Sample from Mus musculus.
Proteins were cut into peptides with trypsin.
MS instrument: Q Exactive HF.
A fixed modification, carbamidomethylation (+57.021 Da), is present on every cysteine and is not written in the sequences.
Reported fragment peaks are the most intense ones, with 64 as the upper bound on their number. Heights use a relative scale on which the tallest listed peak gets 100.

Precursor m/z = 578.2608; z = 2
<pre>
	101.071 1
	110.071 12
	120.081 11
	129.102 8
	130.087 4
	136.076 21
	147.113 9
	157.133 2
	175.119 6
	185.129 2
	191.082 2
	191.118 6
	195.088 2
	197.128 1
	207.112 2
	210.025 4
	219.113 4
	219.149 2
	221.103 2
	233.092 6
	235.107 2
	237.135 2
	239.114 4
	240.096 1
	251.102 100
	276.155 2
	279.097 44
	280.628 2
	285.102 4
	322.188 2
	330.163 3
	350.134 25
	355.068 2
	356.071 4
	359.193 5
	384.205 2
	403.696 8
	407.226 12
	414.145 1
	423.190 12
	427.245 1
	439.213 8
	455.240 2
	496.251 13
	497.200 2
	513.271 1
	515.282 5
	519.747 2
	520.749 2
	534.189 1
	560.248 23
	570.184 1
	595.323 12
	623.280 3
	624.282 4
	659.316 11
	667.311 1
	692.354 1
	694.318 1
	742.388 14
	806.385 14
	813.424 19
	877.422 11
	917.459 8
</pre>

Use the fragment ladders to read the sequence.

Taking the precursor at m/z 578.2608 with its charge of 2+, we get a neutral mass of 1154.507 Da.

Starting from water plus a proton (19.018), the y series reads from the C-terminus:
y1 147.113: +128.095 = K
y2 276.155: +129.042 = E
y3 423.190: +147.035 = M(+15.99)
y4 560.248: +137.058 = H
y5 659.316: +99.068 = V
y6 806.385: +147.069 = F
y7 877.422: +71.037 = A
Remaining mass between the last y ion and MH+: 278.09 = a gap (could be D + Y, or F + M, or M + M(+15.99), in either order)

b fragments, read from the N-terminus, starting with one proton (1.007):
b2 279.097: +278.090 = a gap (could be D + Y, or F + M, or M + M(+15.99), in either order)
b3 350.134: +71.037 = A
b4 497.200: +147.066 = F

Result: [gap 278.090]AFVHM(ox)EK, incomplete where a mass is shown.

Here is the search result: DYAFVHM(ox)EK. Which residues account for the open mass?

278.090 = DY (calculated 278.090)
The peptide's calculated mass is 1154.507 Da.

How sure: 99%
Fragment assignments: y(1) = 147.113; y(2) = 276.155; y(3) = 423.190; y(4) = 560.248; y(4)^2+ = 280.628; y(5) = 659.316; y(5)^2+ = 330.163; y(6) = 806.385; y(6)^2+ = 403.696; y(7) = 877.422; y(7)^2+ = 439.213; y(8)^2+ = 520.749; b(2) = 279.097; b(3) = 350.134; b(4) = 497.200; y(1)-18 = 129.102; y(1)-17 = 130.087; y(3)-64 = 359.193; y(4)-64 = 496.251; y(5)-64 = 595.323; y(6)-64 = 742.388; y(7)-64 = 813.424; a(2) = 251.102; internal AF-28 = 191.118; internal YA-28 = 207.112; internal AF = 219.113; internal YA = 235.107; internal VH = 237.135; internal HM(ox) = 285.102; internal FVH = 384.205; internal HM(ox)E = 414.145; internal AFVH = 455.240; imm H = 110.071; imm F = 120.081; imm Y = 136.076